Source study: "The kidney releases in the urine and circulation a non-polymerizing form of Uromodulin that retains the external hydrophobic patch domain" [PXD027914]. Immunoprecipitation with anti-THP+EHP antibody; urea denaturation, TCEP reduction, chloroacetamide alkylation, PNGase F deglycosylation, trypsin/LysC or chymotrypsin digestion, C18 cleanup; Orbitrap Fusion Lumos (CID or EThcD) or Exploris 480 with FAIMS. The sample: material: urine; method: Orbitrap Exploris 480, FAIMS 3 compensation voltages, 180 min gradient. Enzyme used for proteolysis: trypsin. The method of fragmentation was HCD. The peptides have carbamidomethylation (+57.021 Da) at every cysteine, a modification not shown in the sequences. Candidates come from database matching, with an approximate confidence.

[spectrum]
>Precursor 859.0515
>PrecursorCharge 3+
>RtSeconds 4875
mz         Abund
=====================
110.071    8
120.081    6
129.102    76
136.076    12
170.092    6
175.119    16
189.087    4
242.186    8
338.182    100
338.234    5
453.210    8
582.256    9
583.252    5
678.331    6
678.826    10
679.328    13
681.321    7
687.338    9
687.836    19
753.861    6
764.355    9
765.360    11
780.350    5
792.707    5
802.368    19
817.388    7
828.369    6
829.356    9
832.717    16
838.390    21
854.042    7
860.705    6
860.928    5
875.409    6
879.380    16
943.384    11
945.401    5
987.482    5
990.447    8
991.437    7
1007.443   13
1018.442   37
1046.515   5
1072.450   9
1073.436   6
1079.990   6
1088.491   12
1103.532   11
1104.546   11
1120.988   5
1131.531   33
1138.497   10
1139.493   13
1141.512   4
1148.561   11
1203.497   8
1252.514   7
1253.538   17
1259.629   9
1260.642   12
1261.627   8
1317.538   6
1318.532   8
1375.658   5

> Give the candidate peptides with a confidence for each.
SDQSRLDSELKNMQDM[Oxidation]VEDYR
Confidence: strong

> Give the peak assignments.
136.076	Imm-Y
175.119	y1
338.182	y2
453.210	y3
582.256	y4
678.331	b12-18^2+
678.826	b12-17^2+
679.328	b12-17^2+ iso1
681.321	y5
687.338	b6
764.355	y6-64
802.368	b7
828.369	y6
879.380	y7-64
943.384	y7
990.447	a9
1007.443	y8-64
1018.442	b9
1103.532	a10
1131.531	b10
1259.629	b11
1260.642	b11 iso1

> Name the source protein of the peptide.
Keratin, type II cytoskeletal 1 (KRT1, P04264), residues 247 to 267.

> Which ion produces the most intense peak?
What appears at m/z 338.182 is y2, namely the last 2 residues (YR), charge 1+.

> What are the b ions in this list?
b6, b7, b9, b10 and b11.